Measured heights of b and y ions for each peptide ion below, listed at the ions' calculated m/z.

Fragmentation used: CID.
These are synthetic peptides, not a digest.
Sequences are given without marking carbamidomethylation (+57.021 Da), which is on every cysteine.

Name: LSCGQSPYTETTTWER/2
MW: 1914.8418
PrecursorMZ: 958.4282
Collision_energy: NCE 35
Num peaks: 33
304.162 3 y2
361.154 1 b3
418.175 2 b4
490.241 14 y3
512.241 1 y8++
546.234 7 b5
591.289 14 y4
633.266 11 b6
642.299 1 y10++
685.815 1 y11++
692.336 14 y5
730.319 1 b7
749.844 1 y12++
778.355 2 y13++
793.384 29 y6
858.370 46 y14++
893.382 9 b8
901.886 10 y15++
922.427 16 y7
994.430 5 b9
1023.474 23 y8
1123.472 9 b10
1186.537 5 y9
1224.520 3 b11
1283.590 100 y10
1325.568 3 b12
1370.622 46 y11
1426.615 6 b13
1498.681 3 y12
1555.702 9 y13
1612.695 3 b14
1715.733 1 y14
1741.737 3 b15

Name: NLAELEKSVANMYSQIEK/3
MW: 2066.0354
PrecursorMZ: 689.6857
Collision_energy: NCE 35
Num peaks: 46
228.134 7 b2
259.153 1 y4++
276.155 2 y2
299.171 5 b3
384.200 1 y6++
389.239 3 y3
399.721 1 b7++
428.214 6 b4
443.237 1 b8++
449.721 1 y7++
492.772 2 b9++
506.742 4 y8++
517.298 5 y4
528.290 7 b10++
541.298 3 b5
542.261 9 y9++
585.312 15 b11++
591.795 3 y10++
604.330 20 y5
635.311 2 y11++
650.832 33 b12++
670.341 10 b6
699.358 2 y12++
732.364 7 b13++
763.880 13 y13++
767.393 35 y6
775.880 3 b14++
798.436 2 b7
820.422 19 y14++
839.909 4 b15++
884.943 38 y15++
885.468 38 b8
896.451 8 b16++
898.434 6 y7
920.461 100 y16++
960.972 14 b17++
977.004 1 y17++
984.536 5 b9
1012.477 9 y8
1055.573 5 b10
1083.514 5 y9
1169.616 2 b11
1269.614 1 y11
1300.657 1 b12
1463.720 1 b13
1550.752 1 b14

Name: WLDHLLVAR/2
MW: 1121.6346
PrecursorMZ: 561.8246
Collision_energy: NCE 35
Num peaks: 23
175.119 5 y1
246.156 11 y2
286.200 1 y5++
300.171 12 b2
333.174 1 b5++
345.224 15 y3
354.729 22 y6++
389.716 1 b6++
412.243 40 y7++
415.198 8 b3
439.250 3 b7++
458.309 43 y4
468.785 14 y8++
474.769 2 b8++
552.257 78 b4
571.393 30 y5
665.341 25 b5
708.452 41 y6
778.425 11 b6
823.478 100 y7
877.493 10 b7
936.562 10 y8
948.530 10 b8